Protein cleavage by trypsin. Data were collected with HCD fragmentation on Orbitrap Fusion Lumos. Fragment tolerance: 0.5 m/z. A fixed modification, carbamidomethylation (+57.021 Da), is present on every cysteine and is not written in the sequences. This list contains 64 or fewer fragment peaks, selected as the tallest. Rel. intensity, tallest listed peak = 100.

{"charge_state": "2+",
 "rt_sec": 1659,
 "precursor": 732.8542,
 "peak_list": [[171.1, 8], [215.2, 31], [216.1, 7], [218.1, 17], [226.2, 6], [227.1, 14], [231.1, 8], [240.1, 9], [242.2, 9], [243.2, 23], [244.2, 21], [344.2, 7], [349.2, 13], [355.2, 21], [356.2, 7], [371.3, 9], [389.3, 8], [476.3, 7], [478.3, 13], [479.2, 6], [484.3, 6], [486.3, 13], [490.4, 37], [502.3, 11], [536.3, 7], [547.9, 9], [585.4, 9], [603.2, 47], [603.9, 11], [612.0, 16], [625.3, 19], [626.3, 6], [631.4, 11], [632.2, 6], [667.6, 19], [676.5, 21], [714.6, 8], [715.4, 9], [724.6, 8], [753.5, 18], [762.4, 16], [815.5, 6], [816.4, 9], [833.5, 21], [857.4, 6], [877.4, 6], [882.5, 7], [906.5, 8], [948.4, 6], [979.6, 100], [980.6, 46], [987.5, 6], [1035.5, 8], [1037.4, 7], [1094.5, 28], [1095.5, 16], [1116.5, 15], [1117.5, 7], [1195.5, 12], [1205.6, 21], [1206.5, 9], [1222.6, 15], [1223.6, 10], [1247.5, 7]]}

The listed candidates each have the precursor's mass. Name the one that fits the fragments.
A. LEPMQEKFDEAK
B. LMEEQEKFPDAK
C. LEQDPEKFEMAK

Option C: LEQDPEKFEMAK. Counting the matched b and y ions gives 7 for A, 5 for B and 19 for C.

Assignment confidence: 0.99
Explained peaks:
979.6: y8
980.6: y8 iso1
490.4: y8++
215.2: a2
1094.5: y9
243.2: b2
1205.6: y10-NH3
676.5: y11++
625.3: y5
753.5: y6
218.1: y2
1095.5: y9 iso1
612.0: y10++
1116.5: b9
1222.6: y10
486.3: b4
478.3: y4
349.2: y3
1223.6: y10 iso1
1206.5: y10-NH3 iso1
547.9: y9++
371.3: b3
1117.5: b9 iso1
1247.5: b10
882.5: y7
987.5: b8
626.3: y5 iso1
226.2: b2-NH3